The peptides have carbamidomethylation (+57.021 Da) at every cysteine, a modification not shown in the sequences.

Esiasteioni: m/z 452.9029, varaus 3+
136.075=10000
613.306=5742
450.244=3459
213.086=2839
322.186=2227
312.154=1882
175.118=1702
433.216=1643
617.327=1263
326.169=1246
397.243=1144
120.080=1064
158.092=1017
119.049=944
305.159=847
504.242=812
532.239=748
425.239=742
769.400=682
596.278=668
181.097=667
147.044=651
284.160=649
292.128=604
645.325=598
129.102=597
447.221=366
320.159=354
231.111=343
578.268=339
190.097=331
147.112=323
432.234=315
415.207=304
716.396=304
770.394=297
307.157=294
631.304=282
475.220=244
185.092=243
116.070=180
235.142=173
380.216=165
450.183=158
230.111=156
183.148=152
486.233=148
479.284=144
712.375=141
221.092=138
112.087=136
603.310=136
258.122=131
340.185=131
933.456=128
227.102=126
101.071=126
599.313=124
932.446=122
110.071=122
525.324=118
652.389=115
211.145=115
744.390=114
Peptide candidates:
1. LPDVYGVYQFR (high, 99%)
Intensity explained: 84%; Species: Mytilus edulis; Precursor neutral mass: 1355.687 Da
Labelled peaks: 101.071 immonium Q, 112.087 immonium R-NH3, 120.080 immonium F, 136.075 immonium Y, 158.092 y1-NH3, 175.118 y1, 183.148 a2, 185.092 int(PD-CO), 211.145 b2, 213.086 int(PD), 221.092 int(YG), 292.128 int(YQ), 305.159 y2-NH3, 307.157 y4++, 312.154 int(PDV), 320.159 int(VYG), 322.186 y2, 326.169 b3, 397.243 a4, 415.207 y10+++, 425.239 b4, 432.234 y3-H2O, 433.216 y3-NH3, 447.221 parent-NH3+++, 450.244 y3, 475.220 int(PDVY), 532.239 int(PDVYG), 596.278 y4-NH3, 613.306 y4, 617.327 a6, 631.304 int(PDVYGV), 645.325 b6, 712.375 y5, 716.396 a7, 744.390 b7, 769.400 y6

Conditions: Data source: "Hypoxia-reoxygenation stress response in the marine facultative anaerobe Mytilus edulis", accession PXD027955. The sample was obtained from Mytilus edulis. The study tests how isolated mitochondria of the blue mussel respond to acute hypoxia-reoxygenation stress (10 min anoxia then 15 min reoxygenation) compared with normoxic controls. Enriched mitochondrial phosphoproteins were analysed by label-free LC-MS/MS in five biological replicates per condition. Sample details: material: digestive gland mitochondria; extract: phosphoprotein enrichment; treatment: hypoxia-reoxygenation (10 min anoxia, 15 min reoxygenation). The peptides result from digestion with trypsin. For these measurements the instrument was Q Exactive.